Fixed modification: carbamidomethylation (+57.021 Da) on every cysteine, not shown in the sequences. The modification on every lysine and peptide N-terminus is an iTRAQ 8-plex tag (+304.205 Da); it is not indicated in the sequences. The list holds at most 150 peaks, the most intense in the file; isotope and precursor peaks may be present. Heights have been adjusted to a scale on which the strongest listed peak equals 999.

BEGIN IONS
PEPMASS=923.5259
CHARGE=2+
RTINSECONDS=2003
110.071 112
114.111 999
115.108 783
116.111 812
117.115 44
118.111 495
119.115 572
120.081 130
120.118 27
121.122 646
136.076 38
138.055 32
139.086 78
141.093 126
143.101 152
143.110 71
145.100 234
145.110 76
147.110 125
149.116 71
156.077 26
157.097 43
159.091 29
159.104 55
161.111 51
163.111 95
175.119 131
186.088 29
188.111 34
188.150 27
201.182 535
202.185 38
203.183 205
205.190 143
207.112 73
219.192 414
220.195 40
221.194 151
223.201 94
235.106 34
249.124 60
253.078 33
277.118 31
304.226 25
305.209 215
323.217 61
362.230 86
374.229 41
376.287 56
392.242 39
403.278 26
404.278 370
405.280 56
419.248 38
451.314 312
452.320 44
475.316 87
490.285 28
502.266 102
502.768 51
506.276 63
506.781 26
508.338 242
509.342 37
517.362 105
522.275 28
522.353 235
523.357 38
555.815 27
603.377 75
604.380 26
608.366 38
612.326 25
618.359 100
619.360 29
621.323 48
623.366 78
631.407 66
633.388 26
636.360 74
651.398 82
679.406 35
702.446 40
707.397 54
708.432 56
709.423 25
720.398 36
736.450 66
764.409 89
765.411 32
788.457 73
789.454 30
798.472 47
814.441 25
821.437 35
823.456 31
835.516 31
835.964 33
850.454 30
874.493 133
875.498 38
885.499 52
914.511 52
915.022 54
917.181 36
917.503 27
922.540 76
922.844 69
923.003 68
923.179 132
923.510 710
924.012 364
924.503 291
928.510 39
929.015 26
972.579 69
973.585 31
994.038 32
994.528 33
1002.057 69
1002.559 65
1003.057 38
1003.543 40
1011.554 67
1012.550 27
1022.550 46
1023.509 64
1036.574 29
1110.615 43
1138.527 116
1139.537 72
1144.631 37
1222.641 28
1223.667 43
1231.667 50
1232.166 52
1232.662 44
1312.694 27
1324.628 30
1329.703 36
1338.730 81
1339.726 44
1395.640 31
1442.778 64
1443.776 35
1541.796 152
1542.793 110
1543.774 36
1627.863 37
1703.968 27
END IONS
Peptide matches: {"VINAGDHVIN[+0.9840]GK": 0.90}
Modified residues: deamidation on N10; Calculated mass: 1845.0570 Da; Error: -10.7 ppm; Matched intensity: 44%; Backbone bonds with an ion: 10 of 11; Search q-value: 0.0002; Precursor neutral mass: 1845.037 Da
Peak identities: y_1 = 451.314, y_2 = 508.338, y_3 = 623.366, y_4 = 736.450, y_5 = 835.516, y_6 = 972.579, y_8 = 1144.631, y_10 = 1329.703, y_11 = 1442.778, b_1 = 404.278, b_2 = 517.362, b_3 = 631.407, b_4 = 702.446, b_6 = 874.493, b_7 = 1011.554, b_7++ = 506.276, b_8 = 1110.615, b_8++ = 555.815, b_10 = 1338.730, y_10-NH3 = 1312.694, a_1 = 376.287, p-H2O++ = 914.511, immonium H = 110.071, reporter = 114.111, reporter = 115.108, reporter = 116.111, reporter = 117.115, reporter = 118.111, reporter = 119.115, reporter = 120.118, reporter = 121.122, b_1 13C = 405.280, y_1 13C = 452.320, b_7++ 13C = 506.781, y_2 13C = 509.342, b_6 13C = 875.498, y_6 13C = 973.585, b_7 13C = 1012.550, b_10 13C = 1339.726, y_11 13C = 1443.776

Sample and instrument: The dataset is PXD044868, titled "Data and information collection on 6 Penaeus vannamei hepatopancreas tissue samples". This sample is of Penaeus vannamei origin. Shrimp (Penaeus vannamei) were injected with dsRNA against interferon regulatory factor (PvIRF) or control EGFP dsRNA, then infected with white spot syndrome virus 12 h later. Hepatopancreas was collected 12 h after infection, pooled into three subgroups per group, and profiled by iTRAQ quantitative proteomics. Protease for the digest: trypsin. Instrument for these spectra: Q Exactive HF.